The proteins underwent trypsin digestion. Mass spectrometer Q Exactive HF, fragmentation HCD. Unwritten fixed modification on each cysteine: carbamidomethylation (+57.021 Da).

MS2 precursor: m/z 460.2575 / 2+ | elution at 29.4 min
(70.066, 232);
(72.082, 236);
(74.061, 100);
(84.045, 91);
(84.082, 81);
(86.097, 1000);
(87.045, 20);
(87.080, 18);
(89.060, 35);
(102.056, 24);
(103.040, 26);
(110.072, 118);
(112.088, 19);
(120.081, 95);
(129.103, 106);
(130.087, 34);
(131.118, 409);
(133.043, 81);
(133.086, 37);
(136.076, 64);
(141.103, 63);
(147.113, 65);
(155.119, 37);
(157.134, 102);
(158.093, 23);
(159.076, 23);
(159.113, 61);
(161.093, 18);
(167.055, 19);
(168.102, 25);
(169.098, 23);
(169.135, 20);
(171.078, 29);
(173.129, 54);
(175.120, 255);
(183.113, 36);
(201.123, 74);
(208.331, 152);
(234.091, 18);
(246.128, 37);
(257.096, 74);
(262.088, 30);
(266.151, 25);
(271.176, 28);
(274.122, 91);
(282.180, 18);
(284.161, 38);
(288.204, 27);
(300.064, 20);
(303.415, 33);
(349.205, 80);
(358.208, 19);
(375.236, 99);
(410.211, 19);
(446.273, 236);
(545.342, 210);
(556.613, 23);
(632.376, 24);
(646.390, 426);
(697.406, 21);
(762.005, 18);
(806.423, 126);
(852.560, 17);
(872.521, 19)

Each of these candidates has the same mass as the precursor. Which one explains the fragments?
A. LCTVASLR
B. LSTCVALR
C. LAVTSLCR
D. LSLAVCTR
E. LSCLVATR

Option A. Ion matches (b and y): 8 for A, 4 for B, 2 for C, 3 for D and 4 for E.

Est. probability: 0.99
Matched peaks: 72.082 [imm(V)] | 74.061 [imm(T)] | 86.097 [imm(L/I)] | 112.088 [imm(R-NH3)] | 133.043 [imm(C(cam))] | 158.093 [y1-NH3+] | 159.076 [int AS] | 173.129 [int TV-CO] | 175.120 [y1+] | 183.113 [int TV-H2O] | 201.123 [int TV] | 234.091 [int CT-CO] | 246.128 [a2+] | 262.088 [int CT] | 271.176 [y2-NH3+] | 274.122 [b2+] | 288.204 [y2+] | 358.208 [y3-NH3+] | 375.236 [y3+] | 446.273 [y4+] | 545.342 [y5+] | 646.390 [y6+] | 806.423 [y7+]